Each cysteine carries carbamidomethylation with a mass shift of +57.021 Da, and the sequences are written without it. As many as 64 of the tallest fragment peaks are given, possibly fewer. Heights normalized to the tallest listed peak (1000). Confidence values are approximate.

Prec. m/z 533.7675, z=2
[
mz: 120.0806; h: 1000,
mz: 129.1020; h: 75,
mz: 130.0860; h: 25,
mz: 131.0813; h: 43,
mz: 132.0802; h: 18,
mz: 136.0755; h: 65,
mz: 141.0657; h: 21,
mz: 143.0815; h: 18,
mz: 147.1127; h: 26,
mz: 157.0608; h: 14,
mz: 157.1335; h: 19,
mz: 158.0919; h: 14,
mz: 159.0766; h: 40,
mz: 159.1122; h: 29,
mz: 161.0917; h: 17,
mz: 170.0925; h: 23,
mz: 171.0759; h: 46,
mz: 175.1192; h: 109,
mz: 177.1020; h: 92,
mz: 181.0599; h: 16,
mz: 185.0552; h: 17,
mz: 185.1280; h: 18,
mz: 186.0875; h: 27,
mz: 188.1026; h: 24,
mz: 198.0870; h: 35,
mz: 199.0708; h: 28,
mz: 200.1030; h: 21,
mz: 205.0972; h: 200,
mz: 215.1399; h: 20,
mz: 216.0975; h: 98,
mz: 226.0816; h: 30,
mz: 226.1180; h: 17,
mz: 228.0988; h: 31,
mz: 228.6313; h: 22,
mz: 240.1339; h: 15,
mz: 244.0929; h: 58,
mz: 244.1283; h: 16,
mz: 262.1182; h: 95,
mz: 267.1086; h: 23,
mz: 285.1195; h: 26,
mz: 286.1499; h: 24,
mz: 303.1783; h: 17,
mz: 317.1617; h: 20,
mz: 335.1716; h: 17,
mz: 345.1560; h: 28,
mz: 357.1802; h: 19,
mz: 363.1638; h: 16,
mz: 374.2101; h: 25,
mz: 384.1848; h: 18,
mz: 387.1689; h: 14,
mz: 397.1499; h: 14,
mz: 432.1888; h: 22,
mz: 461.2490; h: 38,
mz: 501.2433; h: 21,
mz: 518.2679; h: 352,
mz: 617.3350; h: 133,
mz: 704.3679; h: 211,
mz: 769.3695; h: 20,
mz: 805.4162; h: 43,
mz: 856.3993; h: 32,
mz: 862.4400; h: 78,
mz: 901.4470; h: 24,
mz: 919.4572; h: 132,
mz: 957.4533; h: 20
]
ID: FGGTSVGSAQR (firm)
Modifications: none | Formula: C44H71N15O16 | Matched intensity: 77%
Matched peaks:
m/z 120.08: immonium F
m/z 518.27: y(5)
m/z 704.37: y(7)
m/z 205.10: b(2)
m/z 617.34: y(6)
m/z 919.46: y(10)
m/z 175.12: y(1)
m/z 216.10: internal GGT
m/z 262.12: b(3)
m/z 177.10: a(2)
m/z 862.44: y(9)
m/z 131.08: internal GT-CO
m/z 805.42: y(8)
m/z 159.08: internal GT
m/z 461.25: y(4)
m/z 198.09: internal GGT-H2O
m/z 345.16: b(4)-H2O
m/z 374.21: y(3)
m/z 901.45: y(10)-H2O
m/z 286.15: y(2)-NH3
m/z 432.19: b(5)-H2O
m/z 141.07: internal GT-H2O
m/z 200.10: internal AQ
m/z 501.24: y(5)-NH3
m/z 226.12: internal SVG-H2O
m/z 335.17: a(4)
m/z 303.18: y(2)
m/z 363.16: b(4)
m/z 244.13: internal SVG
m/z 158.09: y(1)-NH3

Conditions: Proteolytic enzyme: trypsin. Run on Q Exactive HF, fragmented with HCD.